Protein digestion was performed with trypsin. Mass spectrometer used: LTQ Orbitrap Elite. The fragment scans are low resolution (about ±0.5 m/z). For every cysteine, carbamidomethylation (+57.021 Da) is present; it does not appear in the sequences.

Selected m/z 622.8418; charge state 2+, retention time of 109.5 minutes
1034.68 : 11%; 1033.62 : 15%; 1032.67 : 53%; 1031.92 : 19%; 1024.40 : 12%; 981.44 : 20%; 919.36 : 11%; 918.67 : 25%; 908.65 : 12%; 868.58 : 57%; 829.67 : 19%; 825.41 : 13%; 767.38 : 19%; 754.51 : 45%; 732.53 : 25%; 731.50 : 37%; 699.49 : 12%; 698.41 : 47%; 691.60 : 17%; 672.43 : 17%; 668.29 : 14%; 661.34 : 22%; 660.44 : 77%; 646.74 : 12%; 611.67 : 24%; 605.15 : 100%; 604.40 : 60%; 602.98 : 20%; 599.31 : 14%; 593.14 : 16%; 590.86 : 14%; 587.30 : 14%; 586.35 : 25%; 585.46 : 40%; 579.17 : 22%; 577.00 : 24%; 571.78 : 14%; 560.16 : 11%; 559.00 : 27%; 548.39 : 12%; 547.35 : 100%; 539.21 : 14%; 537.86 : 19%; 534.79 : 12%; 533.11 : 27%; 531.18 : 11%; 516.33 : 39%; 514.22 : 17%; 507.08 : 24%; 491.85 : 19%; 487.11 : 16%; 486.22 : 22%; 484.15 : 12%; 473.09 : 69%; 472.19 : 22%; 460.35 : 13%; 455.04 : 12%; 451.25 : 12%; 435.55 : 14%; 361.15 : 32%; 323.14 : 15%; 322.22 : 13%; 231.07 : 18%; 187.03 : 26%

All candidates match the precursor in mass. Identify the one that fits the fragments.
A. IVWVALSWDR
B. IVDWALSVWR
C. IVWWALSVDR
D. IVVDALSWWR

The answer is B. b and y ions that find a matching peak: 2 for A, 10 for B, 4 for C and 6 for D.

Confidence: 0.99
Peak annotations:
ion	m/z
y2	361.15
y3	460.35
y4	547.35
y5	660.44
y6	731.50
y8	1032.67
b4	514.22
b5	585.46
b6	698.41
b7-H2O	767.38
a4	486.22
y4 isotope	548.39
y5 isotope	661.34
b6 isotope	699.49
y8 isotope	1033.62